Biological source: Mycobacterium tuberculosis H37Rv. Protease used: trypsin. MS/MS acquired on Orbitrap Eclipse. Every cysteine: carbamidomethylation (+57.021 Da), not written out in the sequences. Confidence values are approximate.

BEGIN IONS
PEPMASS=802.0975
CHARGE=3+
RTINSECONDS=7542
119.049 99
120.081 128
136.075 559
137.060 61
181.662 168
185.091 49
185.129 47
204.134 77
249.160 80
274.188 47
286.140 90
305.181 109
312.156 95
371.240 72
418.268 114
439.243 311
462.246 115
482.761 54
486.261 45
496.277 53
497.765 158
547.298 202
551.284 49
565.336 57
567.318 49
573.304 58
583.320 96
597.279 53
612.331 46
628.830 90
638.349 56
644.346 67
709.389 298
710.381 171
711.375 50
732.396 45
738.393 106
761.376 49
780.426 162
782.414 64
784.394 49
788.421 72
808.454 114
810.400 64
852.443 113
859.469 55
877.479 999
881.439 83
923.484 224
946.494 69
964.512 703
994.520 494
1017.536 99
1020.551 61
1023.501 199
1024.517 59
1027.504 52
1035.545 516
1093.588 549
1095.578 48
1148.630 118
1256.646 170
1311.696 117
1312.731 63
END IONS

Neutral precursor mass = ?
2403.271 Da = 3 × (m/z − 1.00728).

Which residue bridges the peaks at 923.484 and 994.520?
Subtraction gives 71.036, which matches the residue mass of alanine (A) (71.037).

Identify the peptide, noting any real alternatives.
LGDPVDIAAAAVYLASPAGSFLTGK
Posterior probability: 99%

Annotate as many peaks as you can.
imm F at 120.081 | imm Y at 136.075 | SP internal at 185.091 | IA internal at 185.129 | y2 at 204.134 | b3 at 286.140 | y3 at 305.181 | DPV internal at 312.156 | y4 at 418.268 | y9++ at 439.243 | y10++ at 482.761 | PVDIA internal at 496.277 | y5 at 565.336 | PVDIAA internal at 567.318 | PAGSFL internal at 573.304 | y7 at 709.389 | b7 at 710.381 | y15-H2O++ at 732.396 | y8 at 780.426 | b9 at 852.443 | y9-H2O at 859.469 | y9 at 877.479 | b10 at 923.484 | y10-H2O at 946.494 | y10 at 964.512 | b11 at 994.520 | y11-H2O at 1017.536 | y11 at 1035.545 | b12 at 1093.588 | y12 at 1148.630 | b13 at 1256.646 | y13 at 1311.696